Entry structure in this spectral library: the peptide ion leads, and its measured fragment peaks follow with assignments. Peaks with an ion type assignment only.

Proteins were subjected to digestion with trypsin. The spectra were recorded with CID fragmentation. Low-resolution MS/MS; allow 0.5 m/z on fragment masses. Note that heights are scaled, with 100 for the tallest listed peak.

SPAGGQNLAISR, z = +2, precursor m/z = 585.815
262.2	11% [y2]
446.3	18% [y4]
493.7	12% [y10^2]
542.4	26% [y11^2 or y5-NH3]
576.4	100% [precursor-H2O^2]
673.3	15% [y6]
858.5	18% [y8]
915.6	39% [y9]
986.5	12% [y10]
Est. probability: 0.99

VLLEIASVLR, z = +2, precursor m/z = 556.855
288.2	7% [y2]
455.2	7% [b4]
474.2	27% [y4]
528.3	7% [y5-NH3]
545.4	20% [y5]
547.7	100% [precursor-H2O^2]
658.5	9% [y6]
787.4	7% [y7]
900.4	17% [y8]
Est. probability: 0.99

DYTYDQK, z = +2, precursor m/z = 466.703
251.1	9% [a2]
275.2	2% [y2]
279.1	6% [b2]
380.1	7% [b3]
457.9	100% [precursor-H2O^2]
553.2	4% [y4]
654.3	19% [y5]
655.3	5% [y5+i]
658.2	3% [b5]
786.4	3% [b6]
Est. probability: 0.85

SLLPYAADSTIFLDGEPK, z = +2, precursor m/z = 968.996
658.3	7% [y6]
805.4	13% [y7]
812.5	100% [y15^2]
869.0	26% [y16^2]
918.7	12% [y8 or b9]
959.8	7% [precursor-H2O^2]
1106.6	9% [y10]
1114.6	8% [b11-H2O]
1221.4	8% [y11]
1292.6	9% [y12]
1623.7	8% [y15]
Est. probability: 0.99